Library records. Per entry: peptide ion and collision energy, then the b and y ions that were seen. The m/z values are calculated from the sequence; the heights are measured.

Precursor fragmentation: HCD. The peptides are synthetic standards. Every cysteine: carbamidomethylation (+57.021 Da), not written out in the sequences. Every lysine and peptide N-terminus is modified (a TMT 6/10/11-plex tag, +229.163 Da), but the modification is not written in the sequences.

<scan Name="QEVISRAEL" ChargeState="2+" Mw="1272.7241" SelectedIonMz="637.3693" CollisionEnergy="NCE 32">
<x>132.1019 261.1445 332.1816 358.2288 471.7821 487.2714 488.2827 507.3007 571.8220 575.3148 586.3398 688.3988 699.4238 786.4559 787.4672 916.5098</x>
<relInt>6 3 2 36 59 35 8 19 100 11 40 13 45 11 29 31</relInt>
<ion>"y1" "y2" "y3" "b1" "b6(2+)" "b2" "y4" "b7(2+)" "b8(2+)" "y5" "b3" "y6" "b4" "b5" "y7" "y8"</ion>
</scan>

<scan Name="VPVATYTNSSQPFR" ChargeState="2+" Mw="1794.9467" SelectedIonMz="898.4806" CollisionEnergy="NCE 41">
<x>175.1190 322.1874 329.2386 419.2401 426.2914 525.3598 547.2987 596.3969 634.3307 697.4446 721.3628 835.4057 860.5079 936.4534 1099.5167 1162.6306 1200.5643 1271.6014 1370.6699 1467.7227 1621.8423</x>
<relInt>34 2 100 26 8 11 5 10 8 10 11 9 4 9 8 3 10 16 5 41 2</relInt>
<ion>"y1" "y2" "b1" "y3" "b2" "b3" "y4" "b4" "y5" "b5" "y6" "y7" "b6" "y8" "y9" "b9" "y10" "y11" "y12" "y13" "b13"</ion>
</scan>

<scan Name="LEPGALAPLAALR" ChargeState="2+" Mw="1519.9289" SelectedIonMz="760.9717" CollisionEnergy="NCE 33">
<x>175.1190 288.2030 343.2543 359.2401 430.2773 472.2969 569.3496 626.3711 640.4141 697.4082 711.4512 810.4922 824.5353 881.5294 895.5724 952.5938 1049.6466 1091.6663 1162.7034 1178.6892 1233.7405 1346.8245</x>
<relInt>23 2 41 2 2 100 1 2 6 5 4 5 3 11 1 2 35 1 1 7 1 1</relInt>
<ion>"y1" "y2" "b1" "y3" "y4" "b2" "b3" "b4" "y6" "b5" "y7" "b6" "y8" "b7" "y9" "y10" "y11" "b9" "b10" "y12" "b11" "b12"</ion>
</scan>

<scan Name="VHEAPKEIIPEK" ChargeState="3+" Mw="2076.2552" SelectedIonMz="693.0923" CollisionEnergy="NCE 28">
<x>301.6892 329.2386 358.2312 376.2757 466.2975 505.3183 560.8476 595.3401 602.3711 625.3689 657.9235 666.3773 681.9109 706.4499 715.4551 738.4529 741.9684 806.4897 828.5392 851.5006 875.0192 957.5818</x>
<relInt>6 50 1 23 14 3 13 23 100 42 2 20 64 50 19 89 35 12 6 5 30 3</relInt>
<ion>"y3(2+)" "b1" "y4(2+)" "y1" "b2" "y2" "b6(2+)" "b3" "y3" "b7(2+)" "y7(2+)" "b4" "b8(2+)" "y8(2+)" "y4" "b9(2+)" "y9(2+)" "y10(2+)" "y5" "b11(2+)" "y11(2+)" "y6"</ion>
</scan>

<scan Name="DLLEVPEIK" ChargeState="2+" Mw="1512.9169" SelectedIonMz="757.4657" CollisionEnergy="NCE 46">
<x>345.1971 376.2757 458.2812 489.3598 571.3653 618.4024 700.4079 715.4551 799.4763 814.5236</x>
<relInt>100 26 56 15 41 4 46 21 5 2</relInt>
<ion>"b1" "y1" "b2" "y2" "b3" "y3" "b4" "y4" "b5" "y5"</ion>
</scan>

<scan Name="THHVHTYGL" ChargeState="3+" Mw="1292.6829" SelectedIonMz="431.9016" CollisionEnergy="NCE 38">
<x>132.1019 189.1234 234.6420 303.1715 331.2179 345.1845 352.7057 421.2352 468.2768 471.7590 581.8014 605.3357 704.4041</x>
<relInt>51 24 5 64 28 5 17 29 88 5 4 100 84</relInt>
<ion>"y1" "y2" "b2(2+)" "b3(2+)" "b1" "y6(2+)" "b4(2+)" "b5(2+)" "b2" "b6(2+)" "b8(2+)" "b3" "b4"</ion>
</scan>

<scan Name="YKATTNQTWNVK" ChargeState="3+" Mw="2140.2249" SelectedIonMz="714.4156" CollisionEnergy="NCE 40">
<x>375.7494 376.2757 393.2336 411.2679 461.7917 475.3441 512.3156 569.3370 589.3871 633.3663 683.8902 750.4915 775.4664 776.9298 821.5286 833.9513 875.0066 876.5141 922.5762 1004.5726 1023.6239 1118.6156 1137.6669 1219.6632 1265.7255 1320.7109 1366.7731</x>
<relInt>15 100 18 14 27 52 21 56 74 51 24 16 42 4 12 6 4 26 9 4 6 6 20 4 9 3 5</relInt>
<ion>"b2(2+)" "y1" "b1" "b3(2+)" "b4(2+)" "y2" "b5(2+)" "b6(2+)" "y3" "b7(2+)" "b8(2+)" "b2" "y4" "b9(2+)" "b3" "b10(2+)" "y11(2+)" "y5" "b4" "y6" "b5" "y7" "b6" "y8" "b7" "y9" "b8"</ion>
</scan>

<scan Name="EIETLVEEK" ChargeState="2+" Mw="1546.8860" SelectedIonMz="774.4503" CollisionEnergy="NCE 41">
<x>359.2128 376.2757 472.2969 505.3183 601.3395 634.3609 702.3871 733.4293 815.4712 846.5134 914.5396 947.5611 1043.5822 1076.6036 1172.6248 1189.6877</x>
<relInt>100 56 39 43 56 39 61 30 49 16 26 18 18 14 9 12</relInt>
<ion>"b1" "y1" "b2" "y2" "b3" "y3" "b4" "y4" "b5" "y5" "b6" "y6" "b7" "y7" "b8" "y8"</ion>
</scan>

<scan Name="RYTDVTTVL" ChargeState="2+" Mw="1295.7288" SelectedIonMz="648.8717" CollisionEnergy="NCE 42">
<x>132.1019 231.1703 383.2083 386.2713 432.7425 483.2663 533.7902 650.3823 765.4092 864.4777 965.5254 1066.5730</x>
<relInt>5 6 100 6 10 14 7 2 30 5 4 3</relInt>
<ion>"y1" "y2" "b4(2+)" "b1" "b5(2+)" "b6(2+)" "b7(2+)" "b3" "b4" "b5" "b6" "b7"</ion>
</scan>

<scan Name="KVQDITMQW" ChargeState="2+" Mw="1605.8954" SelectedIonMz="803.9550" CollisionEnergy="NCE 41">
<x>205.0972 333.1557 465.2946 521.8367 572.3605 587.4281 637.8808 686.4965 701.9100 814.5551 929.5820 1042.6661 1143.7137</x>
<relInt>6 1 100 15 17 14 3 4 2 5 36 5 6</relInt>
<ion>"y1" "y2" "b4(2+)" "b5(2+)" "b6(2+)" "b1" "b7(2+)" "b2" "b8(2+)" "b3" "b4" "b5" "b6"</ion>
</scan>

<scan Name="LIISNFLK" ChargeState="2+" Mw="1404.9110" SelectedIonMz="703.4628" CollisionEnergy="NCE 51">
<x>343.2543 376.2757 456.3383 489.3598 569.4224 636.4282 656.4544 770.4974 837.5032</x>
<relInt>100 21 43 8 12 3 9 5 3</relInt>
<ion>"b1" "y1" "b2" "y2" "b3" "y3" "b4" "b5" "y5"</ion>
</scan>